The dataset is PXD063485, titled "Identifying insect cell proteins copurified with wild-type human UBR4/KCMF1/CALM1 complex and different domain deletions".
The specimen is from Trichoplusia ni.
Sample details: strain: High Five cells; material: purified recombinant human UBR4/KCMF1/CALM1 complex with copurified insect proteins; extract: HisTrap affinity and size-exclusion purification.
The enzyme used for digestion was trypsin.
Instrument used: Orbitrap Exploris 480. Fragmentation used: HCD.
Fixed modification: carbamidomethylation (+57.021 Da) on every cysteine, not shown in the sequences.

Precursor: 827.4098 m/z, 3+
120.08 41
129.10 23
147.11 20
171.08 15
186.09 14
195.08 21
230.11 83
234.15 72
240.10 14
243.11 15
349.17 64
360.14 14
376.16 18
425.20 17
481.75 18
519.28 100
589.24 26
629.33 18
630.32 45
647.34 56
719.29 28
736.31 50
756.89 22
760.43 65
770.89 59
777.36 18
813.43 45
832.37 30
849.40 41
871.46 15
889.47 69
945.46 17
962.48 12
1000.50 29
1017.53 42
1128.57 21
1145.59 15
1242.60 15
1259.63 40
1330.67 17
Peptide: TQMNNFLLSTANQQEIQGLDSK
Assignment confidence: 99%
Mods: none | Calculated mass: 2479.2013 Da | Source protein: Brahma-associated protein of 60 kDa isoform X1 (LOC113508807, A0A7E5X4V9) | Position in protein: 437-458 | Protein's organism: Trichoplusia ni | Neutral mass: 2479.208 Da | Order taken from the database: T1-Q2, M3-N5, S9-T10, G18-L19
Peak labels: 120.08 is immonium F | 129.10 is y1-18 | 147.11 is y1 | 186.09 is internal AN | 230.11 is b2 | 234.15 is y2 | 243.11 is internal NQ | 349.17 is y3 | 360.14 is internal MNN | 376.16 is internal NNF | 519.28 is y5 | 589.24 is b5 | 629.33 is y6-18 | 630.32 is y11^2 | 647.34 is y6 | 719.29 is b6-17 | 736.31 is b6 | 760.43 is y7 | 832.37 is b7-17 | 849.40 is b7 | 871.46 is y8-18 | 889.47 is y8 | 945.46 is b8-17 | 962.48 is b8 | 1000.50 is y9-17 | 1017.53 is y9 | 1128.57 is y10-17 | 1145.59 is y10 | 1242.60 is y11-17 | 1259.63 is y11 | 1330.67 is y12